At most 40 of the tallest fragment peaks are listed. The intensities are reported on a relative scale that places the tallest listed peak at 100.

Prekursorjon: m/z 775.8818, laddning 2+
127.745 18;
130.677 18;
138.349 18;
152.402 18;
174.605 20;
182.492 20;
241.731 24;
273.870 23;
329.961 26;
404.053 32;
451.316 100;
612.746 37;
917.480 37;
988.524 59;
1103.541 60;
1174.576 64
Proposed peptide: FSAAADANTGTAQAVR
ID confidence: 90%
Close rivals: nothing close
Formula: C64H103N21O24
Monoisotopic mass: 1549.7485 Da
Error: +0.4 ppm
Matched intensity: 38%
Backbone bonds with an ion: 4 of 15
Explained peaks: 917.480 is y9 | 988.524 is y10 | 1103.541 is y11 | 1174.576 is y12

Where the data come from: This one is from Arabidopsis thaliana. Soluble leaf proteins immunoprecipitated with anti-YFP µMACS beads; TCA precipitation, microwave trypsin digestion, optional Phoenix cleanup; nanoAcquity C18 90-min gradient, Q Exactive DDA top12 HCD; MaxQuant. For digestion, trypsin was used. The data come from Q Exactive. These are deconvoluted peaks, so an ion of higher charge, the precursor included, can appear at its 1+ m/z.